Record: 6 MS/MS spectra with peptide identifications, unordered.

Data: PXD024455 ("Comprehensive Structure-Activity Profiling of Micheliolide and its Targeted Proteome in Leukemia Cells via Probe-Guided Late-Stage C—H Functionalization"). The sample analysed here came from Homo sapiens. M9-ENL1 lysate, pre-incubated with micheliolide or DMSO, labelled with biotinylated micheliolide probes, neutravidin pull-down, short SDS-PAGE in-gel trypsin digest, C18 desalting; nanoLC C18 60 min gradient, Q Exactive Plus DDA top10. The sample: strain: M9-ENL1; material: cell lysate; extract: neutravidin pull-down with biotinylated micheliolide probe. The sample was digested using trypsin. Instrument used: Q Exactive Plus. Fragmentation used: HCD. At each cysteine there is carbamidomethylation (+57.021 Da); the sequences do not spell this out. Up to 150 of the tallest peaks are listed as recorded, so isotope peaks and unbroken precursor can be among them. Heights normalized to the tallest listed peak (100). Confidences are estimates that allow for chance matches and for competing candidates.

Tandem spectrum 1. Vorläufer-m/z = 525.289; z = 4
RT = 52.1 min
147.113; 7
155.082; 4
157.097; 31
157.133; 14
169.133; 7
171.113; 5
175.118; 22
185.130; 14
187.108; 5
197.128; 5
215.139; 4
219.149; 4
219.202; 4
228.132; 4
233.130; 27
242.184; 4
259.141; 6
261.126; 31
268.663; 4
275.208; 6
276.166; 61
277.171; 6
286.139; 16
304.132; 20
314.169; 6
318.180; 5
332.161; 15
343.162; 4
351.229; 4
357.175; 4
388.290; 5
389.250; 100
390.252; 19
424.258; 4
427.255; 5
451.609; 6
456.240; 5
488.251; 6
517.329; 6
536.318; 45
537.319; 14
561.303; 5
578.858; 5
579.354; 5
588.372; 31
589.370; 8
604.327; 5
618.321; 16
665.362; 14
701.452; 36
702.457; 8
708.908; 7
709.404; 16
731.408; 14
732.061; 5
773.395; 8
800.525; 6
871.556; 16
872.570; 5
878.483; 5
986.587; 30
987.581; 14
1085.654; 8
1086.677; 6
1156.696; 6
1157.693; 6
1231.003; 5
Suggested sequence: KFVADGIFKAELNEFLTR
How sure: 99%
Competing matches: none found
Backbone bonds with an ion: 9 of 17
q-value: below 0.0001
Ion assignments:
175.118,y1
259.141,b2-NH3
268.663,y4(2+)
276.166,b2
277.171,b2 isotope
286.139,int. VAD
314.169,int. AEL
318.180,int. FVA
343.162,int. VADG
357.175,int. ELN
389.250,y3
390.252,y3 isotope
536.318,y4
537.319,y4 isotope
561.303,b5
618.321,b6
665.362,y5
731.408,b7
773.395,b14-NH3(2+)
878.483,b8

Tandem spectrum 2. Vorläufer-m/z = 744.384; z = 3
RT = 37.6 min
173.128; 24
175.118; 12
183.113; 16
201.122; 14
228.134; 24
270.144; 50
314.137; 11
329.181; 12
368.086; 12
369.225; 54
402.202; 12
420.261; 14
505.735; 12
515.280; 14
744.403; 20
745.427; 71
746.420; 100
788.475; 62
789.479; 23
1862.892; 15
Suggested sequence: LSSLNLTPDPEM[Oxidation]EPPPKPPR
How sure: 90%
Competing matches: none found
Backbone bonds with an ion: 5 of 19
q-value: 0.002
Ion assignments:
173.128,a2
175.118,y1
183.113,b2-H2O
201.122,b2
228.134,int. LN
270.144,b3-H2O
329.181,int. NLT
369.225,y3
420.261,int. PPPK
515.280,b5
788.475,y7
789.479,y7 isotope
1862.892,b17

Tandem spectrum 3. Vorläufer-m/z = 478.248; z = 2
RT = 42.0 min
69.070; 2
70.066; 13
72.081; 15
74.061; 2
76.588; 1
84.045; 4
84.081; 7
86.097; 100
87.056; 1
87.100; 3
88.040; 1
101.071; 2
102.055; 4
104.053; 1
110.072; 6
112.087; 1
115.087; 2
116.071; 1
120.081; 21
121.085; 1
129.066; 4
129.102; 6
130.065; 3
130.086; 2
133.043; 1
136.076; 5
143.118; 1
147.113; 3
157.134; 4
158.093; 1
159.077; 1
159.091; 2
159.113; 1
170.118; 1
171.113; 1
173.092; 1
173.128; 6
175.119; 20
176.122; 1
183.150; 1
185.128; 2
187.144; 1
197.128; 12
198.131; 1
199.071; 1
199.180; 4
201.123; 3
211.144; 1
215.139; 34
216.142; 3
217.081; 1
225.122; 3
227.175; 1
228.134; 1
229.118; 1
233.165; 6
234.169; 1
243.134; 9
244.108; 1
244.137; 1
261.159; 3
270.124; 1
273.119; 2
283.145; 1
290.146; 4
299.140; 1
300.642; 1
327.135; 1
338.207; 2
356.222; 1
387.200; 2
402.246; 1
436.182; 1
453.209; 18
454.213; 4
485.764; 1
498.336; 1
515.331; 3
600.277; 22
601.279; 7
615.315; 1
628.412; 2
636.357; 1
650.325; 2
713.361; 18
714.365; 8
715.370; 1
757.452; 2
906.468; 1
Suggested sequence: EILFYDR
How sure: 99%
Competing matches: none found
Backbone bonds with an ion: 5 of 6
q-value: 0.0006
Ion assignments:
84.045,imm E-H2O
86.097,imm L/I
87.100,imm L/I isotope
88.040,imm D
102.055,a1
112.087,imm R-NH3
120.081,imm F
121.085,imm F isotope
136.076,imm Y
158.093,y1-NH3
175.119,y1
176.122,y1 isotope
199.180,int. IL-CO
215.139,a2
216.142,a2 isotope
225.122,b2-H2O
227.175,int. IL
233.165,int. LF-CO
234.169,int. LF-CO isotope
243.134,b2
244.137,b2 isotope
261.159,int. LF
273.119,y2-NH3
290.146,y2
300.642,y4(2+)
338.207,b3-H2O
436.182,y3-NH3
453.209,y3
454.213,y3 isotope
600.277,y4
601.279,y4 isotope
713.361,y5
714.365,y5 isotope
715.370,y5 2nd isotope

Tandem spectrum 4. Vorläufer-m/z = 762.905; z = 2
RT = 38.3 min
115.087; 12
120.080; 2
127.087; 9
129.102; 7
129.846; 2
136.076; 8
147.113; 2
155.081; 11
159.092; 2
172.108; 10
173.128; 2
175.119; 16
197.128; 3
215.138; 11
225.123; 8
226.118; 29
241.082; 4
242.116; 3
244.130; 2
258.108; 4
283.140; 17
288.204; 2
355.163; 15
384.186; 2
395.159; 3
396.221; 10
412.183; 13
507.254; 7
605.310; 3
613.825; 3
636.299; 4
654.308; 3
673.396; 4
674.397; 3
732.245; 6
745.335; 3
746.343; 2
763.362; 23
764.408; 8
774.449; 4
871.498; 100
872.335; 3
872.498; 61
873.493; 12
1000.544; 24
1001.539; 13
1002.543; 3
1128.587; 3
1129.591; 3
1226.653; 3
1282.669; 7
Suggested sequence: ELGPQEPTGSQLLR
How sure: 99%
Competing matches: none found
Backbone bonds with an ion: 8 of 13
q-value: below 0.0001
Ion assignments:
127.087,int. GP-CO
155.081,int. GP
175.119,y1
215.138,a2
225.123,b2-H2O
226.118,int. PQ
258.108,int. QE
283.140,int. GPQ
288.204,y2
355.163,int. PQE
396.221,int. LGPQ
412.183,int. GPQE
507.254,b5-H2O
636.299,b6-H2O
654.308,b6
673.396,y6
674.397,y6 isotope
774.449,y7
871.498,y8
872.498,y8 isotope
1000.544,y9
1001.539,y9 isotope
1002.543,y9 2nd isotope
1128.587,y10
1129.591,y10 isotope
1282.669,y12

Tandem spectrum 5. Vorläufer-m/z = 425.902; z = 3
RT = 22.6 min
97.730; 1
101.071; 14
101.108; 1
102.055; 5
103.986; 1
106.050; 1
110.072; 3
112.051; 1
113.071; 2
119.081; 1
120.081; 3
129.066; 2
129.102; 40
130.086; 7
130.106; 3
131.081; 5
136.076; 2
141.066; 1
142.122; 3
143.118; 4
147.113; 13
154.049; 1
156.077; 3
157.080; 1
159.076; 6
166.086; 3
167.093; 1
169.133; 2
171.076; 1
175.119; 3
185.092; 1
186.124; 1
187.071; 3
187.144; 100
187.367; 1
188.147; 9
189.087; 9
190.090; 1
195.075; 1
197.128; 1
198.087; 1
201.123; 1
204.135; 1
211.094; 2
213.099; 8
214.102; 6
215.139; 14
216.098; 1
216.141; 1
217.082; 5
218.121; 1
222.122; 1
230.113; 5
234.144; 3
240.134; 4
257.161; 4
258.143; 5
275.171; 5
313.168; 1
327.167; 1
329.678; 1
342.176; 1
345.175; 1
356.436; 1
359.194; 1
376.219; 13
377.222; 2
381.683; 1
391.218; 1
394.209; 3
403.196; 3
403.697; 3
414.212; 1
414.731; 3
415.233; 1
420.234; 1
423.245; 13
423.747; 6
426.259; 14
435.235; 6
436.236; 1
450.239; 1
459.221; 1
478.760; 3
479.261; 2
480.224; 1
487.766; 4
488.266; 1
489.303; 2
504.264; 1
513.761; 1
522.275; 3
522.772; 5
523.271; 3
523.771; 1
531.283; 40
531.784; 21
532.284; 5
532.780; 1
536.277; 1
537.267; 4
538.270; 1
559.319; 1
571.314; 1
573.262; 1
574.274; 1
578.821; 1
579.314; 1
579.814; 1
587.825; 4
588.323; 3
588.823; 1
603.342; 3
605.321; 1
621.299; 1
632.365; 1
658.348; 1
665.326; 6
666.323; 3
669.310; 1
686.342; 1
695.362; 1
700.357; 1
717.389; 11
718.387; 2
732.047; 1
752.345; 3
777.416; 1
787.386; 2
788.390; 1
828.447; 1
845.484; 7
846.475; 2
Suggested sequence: TLSEKNNITQK
How sure: 99%
Competing matches: none found
Backbone bonds with an ion: 10 of 10
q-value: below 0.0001
Ion assignments:
101.071,imm Q
101.108,imm K
102.055,imm E
129.102,y1-H2O
130.086,y1-NH3
130.106,y1-H2O isotope
147.113,y1
187.144,a2
188.147,a2 isotope
189.087,int. SE-CO
190.090,int. SE-CO isotope
197.128,b2-H2O
201.123,int. LS
215.139,b2
216.141,b2 isotope
217.082,int. SE
230.113,int. TQ
257.161,y2-H2O
258.143,y2-NH3
275.171,y2
327.167,int. SEK-H2O
342.176,int. NNI
345.175,int. SEK
359.194,y6(2+)
376.219,y3
377.222,y3 isotope
414.731,y7-NH3(2+)
415.233,y7-NH3(2+) isotope
423.245,y7(2+)
423.747,y7(2+) isotope
459.221,int. SEKN
478.760,y8-H2O(2+)
479.261,y8-H2O(2+) isotope
487.766,y8(2+)
488.266,y8(2+) isotope
489.303,y4
522.275,y9-H2O(2+)
522.772,y9-NH3(2+)
523.271,y9-NH3(2+) isotope
523.771,y9-NH3(2+) 2nd isotope
531.283,y9(2+)
531.784,y9(2+) isotope
532.284,y9(2+) 2nd isotope
532.780,y9(2+) 3rd isotope
578.821,y10-H2O(2+)
579.314,y10-NH3(2+)
579.814,y10-NH3(2+) isotope
587.825,y10(2+)
588.323,y10(2+) isotope
588.823,y10(2+) 2nd isotope
603.342,y5
700.357,y6-NH3
717.389,y6
718.387,y6 isotope
845.484,y7

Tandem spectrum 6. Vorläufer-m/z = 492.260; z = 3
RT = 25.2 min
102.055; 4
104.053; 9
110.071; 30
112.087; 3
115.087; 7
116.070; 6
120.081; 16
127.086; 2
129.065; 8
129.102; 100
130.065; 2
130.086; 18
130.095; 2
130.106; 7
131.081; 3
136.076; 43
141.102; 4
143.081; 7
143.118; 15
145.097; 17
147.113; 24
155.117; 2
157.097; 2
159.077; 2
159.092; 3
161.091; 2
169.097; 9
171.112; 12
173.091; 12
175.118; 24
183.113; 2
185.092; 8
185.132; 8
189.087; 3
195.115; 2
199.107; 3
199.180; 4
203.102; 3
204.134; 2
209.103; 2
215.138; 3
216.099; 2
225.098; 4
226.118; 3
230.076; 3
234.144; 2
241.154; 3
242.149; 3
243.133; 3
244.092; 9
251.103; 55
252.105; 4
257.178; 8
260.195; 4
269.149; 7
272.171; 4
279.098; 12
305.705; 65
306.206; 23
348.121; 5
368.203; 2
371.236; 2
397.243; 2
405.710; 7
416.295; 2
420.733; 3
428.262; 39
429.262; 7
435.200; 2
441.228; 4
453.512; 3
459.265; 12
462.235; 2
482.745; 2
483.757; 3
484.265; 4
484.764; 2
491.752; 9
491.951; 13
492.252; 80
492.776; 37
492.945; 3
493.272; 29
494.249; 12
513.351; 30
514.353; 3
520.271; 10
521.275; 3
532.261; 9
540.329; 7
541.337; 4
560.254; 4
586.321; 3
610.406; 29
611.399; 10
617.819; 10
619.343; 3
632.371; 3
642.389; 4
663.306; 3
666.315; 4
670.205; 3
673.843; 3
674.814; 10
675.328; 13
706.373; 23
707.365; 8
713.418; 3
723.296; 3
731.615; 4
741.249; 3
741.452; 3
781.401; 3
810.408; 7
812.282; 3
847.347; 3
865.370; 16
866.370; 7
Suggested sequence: KFSAGGDSDPPLKR
How sure: 90%
Competing matches: none found
Backbone bonds with an ion: 6 of 13
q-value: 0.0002
Ion assignments:
112.087,imm R-NH3
120.081,imm F
175.118,y1
216.099,int. SAG
230.076,int. GGD
257.178,y4(2+)
305.705,y5(2+)
306.206,y5(2+) isotope
416.295,y3
483.757,y9-H2O(2+)
513.351,y4
514.353,y4 isotope
610.406,y5
663.306,b7
673.843,y13(2+)
847.347,b9-H2O
865.370,b9
866.370,b9 isotope